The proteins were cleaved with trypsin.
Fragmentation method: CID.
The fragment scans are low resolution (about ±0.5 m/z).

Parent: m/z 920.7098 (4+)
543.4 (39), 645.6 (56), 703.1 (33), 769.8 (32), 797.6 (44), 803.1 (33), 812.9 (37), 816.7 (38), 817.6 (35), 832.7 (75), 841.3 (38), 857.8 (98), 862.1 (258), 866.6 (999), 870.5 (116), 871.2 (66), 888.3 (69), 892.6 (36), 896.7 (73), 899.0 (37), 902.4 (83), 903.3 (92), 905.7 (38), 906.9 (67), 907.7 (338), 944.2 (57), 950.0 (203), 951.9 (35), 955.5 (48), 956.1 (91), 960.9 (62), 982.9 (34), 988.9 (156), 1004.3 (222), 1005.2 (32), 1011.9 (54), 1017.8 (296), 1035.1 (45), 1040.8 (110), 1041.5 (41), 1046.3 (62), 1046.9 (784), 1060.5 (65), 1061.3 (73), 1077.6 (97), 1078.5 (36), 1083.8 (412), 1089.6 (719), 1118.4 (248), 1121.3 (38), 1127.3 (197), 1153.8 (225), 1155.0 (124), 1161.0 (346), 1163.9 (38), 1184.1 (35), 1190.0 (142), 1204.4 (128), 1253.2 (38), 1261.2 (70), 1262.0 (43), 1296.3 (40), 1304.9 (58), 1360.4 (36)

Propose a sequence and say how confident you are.
ISTLQSSVQQSNTADLSQQMQDVQSQLDSEKKK
Estimated probability: 99%

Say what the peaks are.
| m/z | ion |
|---|---|
| 543.4 | b5 |
| 870.5 | y23+++ |
| 988.9 | y26+++ |
| 1004.3 | y17++ |
| 1017.8 | y27+++ |
| 1046.9 | y28+++ |
| 1060.5 | y18++ |
| 1089.6 | y29+++ |
| 1118.4 | y19++ |
| 1127.3 | y30+++ |
| 1153.8 | y20++ |
| 1161.0 | y31+++ |
| 1190.0 | y32+++ |
| 1204.4 | y21++ |
| 1261.2 | y22++ |
| 1304.9 | y23++ |

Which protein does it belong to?
Ribosome-binding protein 1 (CGI_10004563, K1PHS4), residues 951 to 983.

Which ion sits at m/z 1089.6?
m/z 1089.6 is assigned as y29+++, that is, the last 29 residues (QSSVQQSNTADLSQQMQDVQSQLDSEKKK), charge 3+.

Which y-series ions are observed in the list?
y17, y18, y19, y20, y21, y22, y23, y26, y27, y28, y29, y30, y31 and y32.

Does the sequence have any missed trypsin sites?
2 missed: after K31 and K32.